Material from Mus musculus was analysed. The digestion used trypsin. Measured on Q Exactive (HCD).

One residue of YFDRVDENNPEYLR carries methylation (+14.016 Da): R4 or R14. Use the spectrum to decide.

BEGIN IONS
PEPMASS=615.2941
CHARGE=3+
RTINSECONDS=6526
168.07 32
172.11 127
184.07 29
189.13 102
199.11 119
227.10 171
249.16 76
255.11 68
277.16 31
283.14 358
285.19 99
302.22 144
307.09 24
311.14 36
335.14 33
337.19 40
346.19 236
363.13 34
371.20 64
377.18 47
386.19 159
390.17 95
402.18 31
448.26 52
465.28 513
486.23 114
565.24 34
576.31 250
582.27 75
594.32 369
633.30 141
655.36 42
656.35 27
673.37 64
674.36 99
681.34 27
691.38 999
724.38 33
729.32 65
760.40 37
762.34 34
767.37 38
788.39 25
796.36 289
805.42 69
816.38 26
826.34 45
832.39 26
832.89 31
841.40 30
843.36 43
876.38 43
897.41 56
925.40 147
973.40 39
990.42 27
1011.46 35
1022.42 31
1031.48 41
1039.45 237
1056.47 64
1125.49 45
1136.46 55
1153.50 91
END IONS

The location is R14: YFDRVDENNPEYLR(me). Judged by y(3) at 465.28, y(4) at 594.32 and y(5) at 691.38, the fit is to R14 and not to R4.

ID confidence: probable, 90%
Explained peaks:
172.11 y(1)-NH3
189.13 y(1)
199.11 int PE-CO
227.10 int PE
249.16 int YL-CO
277.16 int YL
283.14 a(2)
285.19 y(2)-NH3
302.22 y(2)
311.14 b(2)
337.19 y(5)-H2O 2+
346.19 y(5) 2+
371.20 int DRV
390.17 int PEY
448.26 y(3)-NH3
465.28 y(3)
486.23 int DRVD
565.24 b(4)-NH3
576.31 y(4)-H2O
582.27 b(4)
594.32 y(4)
673.37 y(5)-H2O
674.36 y(5)-NH3
681.34 b(5)
691.38 y(5)
767.37 y(12) 2+
788.39 y(6)-NH3
796.36 b(6)
805.42 y(6)
832.39 y(13)-NH3 2+
832.89 y(13)-NH3 2+ 13C
897.41 a(7)
925.40 b(7)
1011.46 a(8)
1022.42 b(8)-NH3
1031.48 y(8)-NH3
1039.45 b(8)
1125.49 a(9)
1136.46 b(9)-NH3
1153.50 b(9)